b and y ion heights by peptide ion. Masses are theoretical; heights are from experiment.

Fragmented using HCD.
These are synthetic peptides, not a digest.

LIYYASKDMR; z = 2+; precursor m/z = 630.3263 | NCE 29
175.119 -> 18 (y1)
227.175 -> 49 (b2)
306.159 -> 77 (y2)
390.239 -> 19 (b3)
435.711 -> 16 (y7++)
517.242 -> 80 (y8++)
573.784 -> 15 (y9++)
624.339 -> 3 (b5)
636.313 -> 28 (y5)
707.350 -> 52 (y6)
870.414 -> 60 (y7)
954.493 -> 25 (b8)
1033.477 -> 100 (y8)

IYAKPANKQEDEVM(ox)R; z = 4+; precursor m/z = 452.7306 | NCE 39
175.119 -> 100 (y1)
211.115 -> 2 (y3++)
277.155 -> 19 (b2)
296.176 -> 9 (b8+++)
322.154 -> 51 (y2)
421.223 -> 47 (y3)
444.879 -> 11 (y11+++)
487.577 -> 5 (y12+++)
525.748 -> 23 (y8++)
550.265 -> 58 (y4)
582.769 -> 33 (y9++)
618.288 -> 32 (y10++)
665.292 -> 45 (y5)
666.814 -> 79 (y11++)
730.862 -> 11 (y12++)
794.335 -> 58 (y6)
922.393 -> 49 (y7)
1050.488 -> 12 (y8)
1164.531 -> 10 (y9)
1235.568 -> 6 (y10)

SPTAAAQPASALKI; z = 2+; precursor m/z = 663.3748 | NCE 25
132.102 -> 1 (y1)
185.092 -> 20 (b2)
260.197 -> 39 (y2)
286.140 -> 17 (b3)
350.224 -> 1 (y7++)
357.177 -> 32 (b4)
373.281 -> 8 (y3)
414.253 -> 1 (y8++)
428.214 -> 44 (b5)
444.318 -> 9 (y4)
485.290 -> 1 (y10++)
499.251 -> 31 (b6)
520.809 -> 1 (y11++)
531.350 -> 12 (y5)
571.332 -> 5 (y12++)
597.828 -> 3 (b13++)
602.387 -> 3 (y6)
619.859 -> 24 (y13++)
627.310 -> 44 (b7)
699.440 -> 100 (y7)
724.362 -> 1 (b8)
795.400 -> 6 (b9)
827.499 -> 26 (y8)
882.432 -> 5 (b10)
898.536 -> 64 (y9)
953.469 -> 10 (b11)
969.573 -> 62 (y10)
1040.610 -> 33 (y11)
1066.553 -> 24 (b12)
1141.658 -> 24 (y12)
1194.648 -> 1 (b13)

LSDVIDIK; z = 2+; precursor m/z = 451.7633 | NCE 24
147.113 -> 13 (y1)
201.123 -> 57 (b2)
375.224 -> 10 (y3)
415.219 -> 4 (b4)
488.308 -> 12 (y4)
528.303 -> 3 (b5)
789.435 -> 100 (y7)

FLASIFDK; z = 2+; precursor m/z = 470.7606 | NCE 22
147.113 -> 1 (y1)
261.160 -> 51 (b2)
262.140 -> 2 (y2)
305.166 -> 1 (y5++)
332.197 -> 6 (b3)
340.684 -> 1 (y6++)
397.226 -> 2 (y7++)
409.208 -> 4 (y3)
419.229 -> 1 (b4)
522.292 -> 3 (y4)
532.313 -> 1 (b5)
609.324 -> 13 (y5)
680.361 -> 100 (y6)
793.445 -> 10 (y7)